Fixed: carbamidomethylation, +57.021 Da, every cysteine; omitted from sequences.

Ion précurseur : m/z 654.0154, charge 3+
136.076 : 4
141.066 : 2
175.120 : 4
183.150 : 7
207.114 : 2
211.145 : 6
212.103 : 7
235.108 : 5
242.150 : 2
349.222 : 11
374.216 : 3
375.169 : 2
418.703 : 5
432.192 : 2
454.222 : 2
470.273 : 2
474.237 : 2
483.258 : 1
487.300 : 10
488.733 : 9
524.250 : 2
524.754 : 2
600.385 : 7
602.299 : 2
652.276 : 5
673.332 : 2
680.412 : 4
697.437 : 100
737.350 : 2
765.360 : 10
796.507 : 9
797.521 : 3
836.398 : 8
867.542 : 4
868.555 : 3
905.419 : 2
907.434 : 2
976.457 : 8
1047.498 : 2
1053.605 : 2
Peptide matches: {"YAVCSALAAS[+27.9949]AAVPLLQAR": 0.80, "something else": 0.20}
Fragment matches:
imm Y	136.076
y1	175.120
internal PL-CO	183.150
a2	207.114
internal PL	211.145
b2	235.108
internal LQ	242.150
y6 2+	349.222
y3	374.216
internal CSAL	432.192
y4-NH3	470.273
y4	487.300
y5	600.385
b6	652.276
y6-NH3	680.412
y6	697.437
b7	765.360
y7	796.507
b8	836.398
y8	867.542
b9	907.434
y10	1053.605

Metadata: The sample is from Fusarium graminearum. Sample details: extract: stress granule-enriched fraction. Protease used: trypsin. MS used: Q Exactive.